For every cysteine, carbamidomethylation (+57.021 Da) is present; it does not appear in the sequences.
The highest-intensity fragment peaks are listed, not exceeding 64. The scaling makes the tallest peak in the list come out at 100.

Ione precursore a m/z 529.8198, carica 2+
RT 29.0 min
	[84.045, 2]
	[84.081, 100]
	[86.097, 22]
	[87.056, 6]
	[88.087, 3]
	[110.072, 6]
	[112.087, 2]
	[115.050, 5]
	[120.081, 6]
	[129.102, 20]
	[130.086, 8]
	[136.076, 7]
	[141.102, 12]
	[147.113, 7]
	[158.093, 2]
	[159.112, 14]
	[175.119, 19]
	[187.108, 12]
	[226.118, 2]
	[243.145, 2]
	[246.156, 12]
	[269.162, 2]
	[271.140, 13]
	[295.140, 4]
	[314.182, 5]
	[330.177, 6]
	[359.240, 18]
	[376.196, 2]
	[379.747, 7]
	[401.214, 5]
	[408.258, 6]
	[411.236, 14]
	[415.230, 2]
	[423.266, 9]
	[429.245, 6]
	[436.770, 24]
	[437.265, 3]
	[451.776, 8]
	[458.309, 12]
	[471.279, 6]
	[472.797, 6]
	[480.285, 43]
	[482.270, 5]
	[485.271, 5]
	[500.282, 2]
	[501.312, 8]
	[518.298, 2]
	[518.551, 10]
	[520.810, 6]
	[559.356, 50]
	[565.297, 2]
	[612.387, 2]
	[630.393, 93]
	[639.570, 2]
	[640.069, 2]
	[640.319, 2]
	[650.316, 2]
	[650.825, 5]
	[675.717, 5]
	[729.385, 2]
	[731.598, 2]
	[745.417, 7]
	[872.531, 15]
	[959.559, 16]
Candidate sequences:
* VSK[+114.0429]ATVLAR | 99%
Calculated mass: 1057.6244 Da; Precursor mass error: +0.6 ppm; Bond coverage: 8 of 8; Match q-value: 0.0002; Observed mass: 1057.625 Da; Order not shown by the fragments: none
Annotation:
175.119 y1
246.156 y2
359.240 y3
458.309 y4
559.356 y5
630.393 y6
872.531 y7
436.770 y7++
959.559 y8
480.285 y8++
187.108 b2
429.245 b3
500.282 b4
158.093 y1-NH3
612.387 y6-H2O
471.279 y8-H2O++
411.236 b3-H2O
482.270 b4-H2O
159.112 a2
520.810 prec-H2O++
314.182 K[+114.0429]A internal
330.177 SK[+114.0429] internal
401.214 SK[+114.0429]A internal
415.230 K[+114.0429]AT internal
86.097 imm. L/I
112.087 imm. R-NH3

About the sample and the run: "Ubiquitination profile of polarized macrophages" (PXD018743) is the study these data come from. The sample was sourced from Mus musculus. Conditions of this sample: material: macrophages; treatment: interleukin-4; extract: K-ε-GG ubiquitin remnant peptide enrichment. Cleavage enzyme: trypsin. Instrument: Q Exactive, HCD.